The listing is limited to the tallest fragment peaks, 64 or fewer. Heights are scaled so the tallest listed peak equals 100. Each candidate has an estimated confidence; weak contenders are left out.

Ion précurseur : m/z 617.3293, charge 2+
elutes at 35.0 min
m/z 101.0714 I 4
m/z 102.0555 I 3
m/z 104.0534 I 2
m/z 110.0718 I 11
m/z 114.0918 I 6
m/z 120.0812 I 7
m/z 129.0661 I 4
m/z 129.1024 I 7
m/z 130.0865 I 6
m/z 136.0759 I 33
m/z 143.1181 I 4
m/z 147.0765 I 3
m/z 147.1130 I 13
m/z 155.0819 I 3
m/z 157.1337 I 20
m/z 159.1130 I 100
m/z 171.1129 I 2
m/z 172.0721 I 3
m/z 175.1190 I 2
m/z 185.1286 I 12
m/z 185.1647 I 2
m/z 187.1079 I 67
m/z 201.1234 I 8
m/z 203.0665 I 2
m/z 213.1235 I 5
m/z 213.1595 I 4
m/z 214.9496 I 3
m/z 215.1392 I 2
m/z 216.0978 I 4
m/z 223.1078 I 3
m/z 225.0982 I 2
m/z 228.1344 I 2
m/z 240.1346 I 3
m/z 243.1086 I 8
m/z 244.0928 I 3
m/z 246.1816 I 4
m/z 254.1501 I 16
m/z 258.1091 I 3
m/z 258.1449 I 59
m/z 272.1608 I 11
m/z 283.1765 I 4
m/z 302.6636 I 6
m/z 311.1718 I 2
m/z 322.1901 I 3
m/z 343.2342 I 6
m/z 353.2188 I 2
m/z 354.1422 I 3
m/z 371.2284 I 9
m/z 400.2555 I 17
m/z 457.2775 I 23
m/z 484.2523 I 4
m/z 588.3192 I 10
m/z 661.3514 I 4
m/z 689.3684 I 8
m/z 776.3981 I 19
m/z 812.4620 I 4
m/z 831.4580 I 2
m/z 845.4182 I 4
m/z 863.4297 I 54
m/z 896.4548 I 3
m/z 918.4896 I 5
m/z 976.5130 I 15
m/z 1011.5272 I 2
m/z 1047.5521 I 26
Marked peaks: 159.1130: a2, 187.1079: b2, 258.1449: b3, 863.4297: y9, 1047.5521: y11, 457.2775: y5, 157.1337: internal-AI-28, 776.3981: y8, 400.2555: y4, 254.1501: internal-PGV, 976.5130: y10, 147.1130: y1, 185.1286: internal-AI, 272.1608: internal-AIS, 588.3192: y6, 371.2284: b4, 201.1234: internal-IS, 689.3684: y7, 129.1024: y1-18, 130.0865: y1-17, 343.2342: a4, 143.1181: internal-VA-28, 845.4182: y9-18, 246.1816: y2, 155.0819: internal-GP, 240.1346: b3-18, 353.2188: b4-18, 171.1129: internal-VA, 311.1718: internal-GPGV, 104.0534: imm M
Leading candidate: SVAISSTMGPGVK (0.99)
Mods: none
Calculated mass: 1232.6435 Da
Precursor mass error: +0.5 ppm
Share of listed intensity explained: 77%
Precursor neutral mass: 1232.644 Da
Order taken from the database: S1-V2, P10-G11

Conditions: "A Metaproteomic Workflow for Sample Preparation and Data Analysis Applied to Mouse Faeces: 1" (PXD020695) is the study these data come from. Recorded for this sample: organism: mouse gut metagenome; material: faeces. The protease here was trypsin. Instrument used: Q Exactive HF. Fragmentation used: HCD.